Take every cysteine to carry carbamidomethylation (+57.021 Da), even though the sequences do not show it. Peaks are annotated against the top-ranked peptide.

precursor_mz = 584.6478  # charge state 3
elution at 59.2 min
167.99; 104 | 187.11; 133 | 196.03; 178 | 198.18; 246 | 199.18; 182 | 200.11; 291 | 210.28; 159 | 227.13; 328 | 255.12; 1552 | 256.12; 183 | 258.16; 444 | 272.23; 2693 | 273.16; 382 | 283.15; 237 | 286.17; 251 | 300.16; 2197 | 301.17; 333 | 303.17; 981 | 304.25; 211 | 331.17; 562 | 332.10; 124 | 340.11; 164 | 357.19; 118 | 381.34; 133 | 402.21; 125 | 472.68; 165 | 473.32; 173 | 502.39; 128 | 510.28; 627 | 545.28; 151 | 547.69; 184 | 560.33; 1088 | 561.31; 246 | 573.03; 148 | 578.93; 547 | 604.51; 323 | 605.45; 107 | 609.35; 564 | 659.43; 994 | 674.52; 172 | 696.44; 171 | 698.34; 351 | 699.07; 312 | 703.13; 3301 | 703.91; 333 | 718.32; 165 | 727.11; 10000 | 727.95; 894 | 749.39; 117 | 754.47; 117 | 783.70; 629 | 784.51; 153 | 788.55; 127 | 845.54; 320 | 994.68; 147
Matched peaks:
m/z 272.23: a2
m/z 286.17: y2-NH3
m/z 300.16: b2
m/z 303.17: y2
m/z 578.93: parent-H2O^3
m/z 698.34: y12^2
m/z 727.11: y13^2
m/z 783.70: y14^2
Candidate: WLGGMLTNFQTISKR
Probability: 0.99
Other candidates: none in contention
PTMs: none; Chemical formula: C79H126N22O21S; Precursor error: +1.5 ppm; Cleavages seen: 4 of 14; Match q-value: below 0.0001; Organism: Cutibacterium granulosum; Observed mass: 1750.922 Da

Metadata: organism=Cutibacterium granulosum DSM 20700. Proteins were cut into peptides with trypsin. Instrument: Orbitrap Fusion Lumos, CID. Fragment masses are of low resolution, good to about 0.5 m/z.